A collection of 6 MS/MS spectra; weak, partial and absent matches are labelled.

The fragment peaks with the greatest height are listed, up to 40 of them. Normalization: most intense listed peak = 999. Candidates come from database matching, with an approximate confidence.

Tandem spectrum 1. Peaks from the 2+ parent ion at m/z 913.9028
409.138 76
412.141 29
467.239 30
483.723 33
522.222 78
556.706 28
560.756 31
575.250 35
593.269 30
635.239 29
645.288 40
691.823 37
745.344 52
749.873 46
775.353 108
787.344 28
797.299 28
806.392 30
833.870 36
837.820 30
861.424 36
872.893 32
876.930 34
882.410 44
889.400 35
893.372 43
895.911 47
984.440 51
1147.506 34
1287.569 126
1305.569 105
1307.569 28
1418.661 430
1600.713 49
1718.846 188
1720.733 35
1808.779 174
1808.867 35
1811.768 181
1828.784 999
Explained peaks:
- y4, 409.138
- y5, 522.222
- b7, 984.440
- b8, 1147.506
- b10, 1305.569
- b11, 1418.661
- b12^2, 775.353
- y6-H2O, 575.250
- b7-H2O^2, 483.723
- b10-H2O, 1287.569
Suggested sequence: M(ox)VEHQK(hib)EYSAIMN(deam)GS [probable]
Modified residues: oxidation on M1, hydroxyisobutyrylation on K6 and deamidation on N13 | Elemental formula: C76H119N19O29S2 | Explained intensity: 30% | Order not fixed by the main ion series: M1-E7, S9-A10, N13-S15

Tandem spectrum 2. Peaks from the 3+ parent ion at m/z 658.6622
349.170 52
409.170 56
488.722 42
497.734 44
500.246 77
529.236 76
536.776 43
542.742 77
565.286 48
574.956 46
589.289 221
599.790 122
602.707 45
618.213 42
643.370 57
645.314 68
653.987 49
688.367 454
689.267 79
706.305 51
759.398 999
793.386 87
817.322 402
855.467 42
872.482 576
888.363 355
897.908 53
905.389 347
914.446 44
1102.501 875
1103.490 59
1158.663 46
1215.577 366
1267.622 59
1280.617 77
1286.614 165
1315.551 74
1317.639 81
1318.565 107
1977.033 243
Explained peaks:
- y5, 589.289
- y6, 688.367
- y7, 759.398
- y8, 872.482
- y11^2, 643.370
- b5, 689.267
- b6, 817.322
- b6^2, 409.170
- b7, 888.363
- b8, 1102.501
- b9, 1215.577
- b10, 1286.614
- b13^2, 793.386
- b15^2, 914.446
- y8-NH3, 855.467
- b8-H2O^2, 542.742
- b9-NH3^2, 599.790
Suggested sequence: RDC(cam)QEQAK(hib)IAVEAQNK [probable]
Modified residues: carbamidomethylation on C3 and hydroxyisobutyrylation on K8 | Elemental formula: C80H136N26O30S | Explained intensity: 73% | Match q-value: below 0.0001 | Order not fixed by the main ion series: R1-E5, E12-A13, Q14-N15

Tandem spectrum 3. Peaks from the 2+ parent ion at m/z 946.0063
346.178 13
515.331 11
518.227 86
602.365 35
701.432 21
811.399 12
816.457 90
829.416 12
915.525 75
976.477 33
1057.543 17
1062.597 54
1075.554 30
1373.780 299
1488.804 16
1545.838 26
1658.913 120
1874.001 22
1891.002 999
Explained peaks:
- y4, 515.331
- y5, 602.365
- y6, 701.432
- y7, 816.457
- y8, 915.525
- y9, 1062.597
- y11, 1373.780
- y12, 1488.804
- y13, 1545.838
- y14, 1658.913
- b3, 346.178
- b5, 518.227
- b7, 829.416
- b8, 976.477
- b9, 1075.554
- b7-H2O, 811.399
- b9-H2O, 1057.543
- parent, 1891.002
Suggested sequence: TMLGDPK(hib)FVDVSQVIR [probable]
Modified residues: hydroxyisobutyrylation on K7 | Elemental formula: C84H139N21O26S | Explained intensity: 99% | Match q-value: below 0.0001 | Order not fixed by the main ion series: T1-M2, P6-K7, Q13-R16

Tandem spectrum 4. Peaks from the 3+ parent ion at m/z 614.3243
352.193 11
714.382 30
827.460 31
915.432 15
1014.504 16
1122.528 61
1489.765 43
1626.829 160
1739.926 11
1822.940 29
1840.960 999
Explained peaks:
- y5, 714.382
- y6, 827.460
- y12, 1489.765
- y13, 1626.829
- y14, 1739.926
- b3, 352.193
- b8, 915.432
- b9, 1014.504
- parent, 1840.960
Suggested sequence: TIHSYQGQVISHEK(hib)K [outside chance]

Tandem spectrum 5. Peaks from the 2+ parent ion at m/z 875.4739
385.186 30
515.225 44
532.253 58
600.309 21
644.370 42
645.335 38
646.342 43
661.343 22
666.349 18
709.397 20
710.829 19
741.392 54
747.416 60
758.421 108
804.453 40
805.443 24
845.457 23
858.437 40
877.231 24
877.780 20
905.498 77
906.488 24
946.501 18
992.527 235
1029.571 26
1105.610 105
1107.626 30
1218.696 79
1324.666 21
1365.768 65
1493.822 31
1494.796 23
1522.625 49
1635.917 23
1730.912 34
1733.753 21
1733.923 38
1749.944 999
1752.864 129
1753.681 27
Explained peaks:
- y6, 804.453
- y7, 905.498
- y8, 992.527
- y9, 1105.610
- y10, 1218.696
- y11, 1365.768
- y12, 1493.822
- y12^2, 747.416
- b4, 385.186
- b5, 532.253
- b6, 645.335
- b7, 758.421
- b8, 845.457
- b9, 946.501
- b5-NH3, 515.225
- b7-NH3, 741.392
- parent, 1749.944
Suggested sequence: NAAQFLLSTNDK(hib)TIK [probable]
Modified residues: hydroxyisobutyrylation on K12 | Elemental formula: C77H128N20O26 | Explained intensity: 74% | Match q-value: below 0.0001 | Order not fixed by the main ion series: N1-A3, N10-K15

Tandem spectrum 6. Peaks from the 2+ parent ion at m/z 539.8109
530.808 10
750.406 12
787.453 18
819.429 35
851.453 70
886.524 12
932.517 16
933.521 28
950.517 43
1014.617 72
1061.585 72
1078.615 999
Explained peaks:
- y5, 750.406
- y6, 851.453
- y7, 950.517
- b6, 819.429
- b7, 932.517
- y6-CH4SO, 787.453
- y7-CH4SO, 886.524
- parent-H2O^2, 530.808
- parent, 1078.615
Suggested sequence: KVTM(ox)K(hib)ELK [uncertain]

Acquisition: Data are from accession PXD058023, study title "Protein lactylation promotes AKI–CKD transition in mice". The biological source of the sample is Mus musculus. Proteins were digested with trypsin. MS used: timsTOF Pro. Fragment m/z values are singly charged equivalents where a charge could be assigned, and as recorded otherwise.